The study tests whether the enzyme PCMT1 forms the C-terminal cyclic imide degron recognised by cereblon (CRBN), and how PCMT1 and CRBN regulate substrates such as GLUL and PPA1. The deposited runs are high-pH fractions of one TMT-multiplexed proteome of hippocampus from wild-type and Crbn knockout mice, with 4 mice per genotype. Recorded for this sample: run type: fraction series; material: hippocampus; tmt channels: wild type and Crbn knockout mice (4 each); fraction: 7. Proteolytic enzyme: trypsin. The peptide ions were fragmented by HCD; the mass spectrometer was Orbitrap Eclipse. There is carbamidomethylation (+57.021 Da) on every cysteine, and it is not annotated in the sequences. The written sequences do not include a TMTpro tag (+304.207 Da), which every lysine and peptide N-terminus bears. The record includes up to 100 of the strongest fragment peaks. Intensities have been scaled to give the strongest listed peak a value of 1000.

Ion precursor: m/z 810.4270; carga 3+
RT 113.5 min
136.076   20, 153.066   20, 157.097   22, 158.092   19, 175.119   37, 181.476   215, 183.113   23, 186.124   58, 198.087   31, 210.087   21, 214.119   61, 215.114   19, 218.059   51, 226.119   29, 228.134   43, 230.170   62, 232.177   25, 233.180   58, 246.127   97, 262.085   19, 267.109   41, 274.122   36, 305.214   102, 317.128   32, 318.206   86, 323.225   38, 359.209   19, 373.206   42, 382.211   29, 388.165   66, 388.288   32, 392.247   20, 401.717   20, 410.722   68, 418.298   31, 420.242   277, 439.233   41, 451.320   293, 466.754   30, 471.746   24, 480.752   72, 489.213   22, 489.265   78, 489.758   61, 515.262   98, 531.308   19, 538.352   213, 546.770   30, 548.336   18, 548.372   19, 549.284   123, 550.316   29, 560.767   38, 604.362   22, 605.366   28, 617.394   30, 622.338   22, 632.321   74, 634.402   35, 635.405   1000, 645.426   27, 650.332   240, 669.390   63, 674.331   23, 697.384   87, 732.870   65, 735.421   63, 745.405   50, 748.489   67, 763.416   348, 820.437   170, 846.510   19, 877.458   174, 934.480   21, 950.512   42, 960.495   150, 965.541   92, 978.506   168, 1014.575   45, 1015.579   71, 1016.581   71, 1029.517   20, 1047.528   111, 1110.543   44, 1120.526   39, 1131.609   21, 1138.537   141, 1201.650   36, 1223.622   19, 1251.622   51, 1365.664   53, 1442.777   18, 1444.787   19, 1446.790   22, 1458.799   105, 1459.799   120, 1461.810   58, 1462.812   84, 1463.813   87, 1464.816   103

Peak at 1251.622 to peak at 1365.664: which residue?
The gap comes to 114.042. The residue that fits is asparagine (N), residue mass 114.043.

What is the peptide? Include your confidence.
N[Deamidated]ETLGGTCLNVGCIPSK
How sure: 0.99
Also possible: n/a

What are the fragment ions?
157.097 is int VG; 186.124 is int NV-CO; 214.119 is int NV; 218.059 is int GC; 228.134 is int LN; 246.127 is int CL-CO; 262.085 is int TC; 274.122 is int CL; 305.214 is tag ion; 317.128 is int VGC; 318.206 is y3++; 388.165 is int CLN; 392.247 is a1; 420.242 is b1; 451.320 is y1; 489.213 is int TCLN; 538.352 is y2; 549.284 is b2; 617.394 is y3-H2O; 622.338 is a3; 632.321 is b3-H2O; 635.405 is y3; 650.332 is b3; 735.421 is a4; 745.405 is b4-H2O; 748.489 is y4; 763.416 is b4; 820.437 is b5; 877.458 is b6; 950.512 is a7; 960.495 is b7-H2O; 965.541 is y6; 978.506 is b7; 1110.543 is a8; 1120.526 is b8-H2O; 1138.537 is b8; 1223.622 is a9; 1251.622 is b9; 1365.664 is b10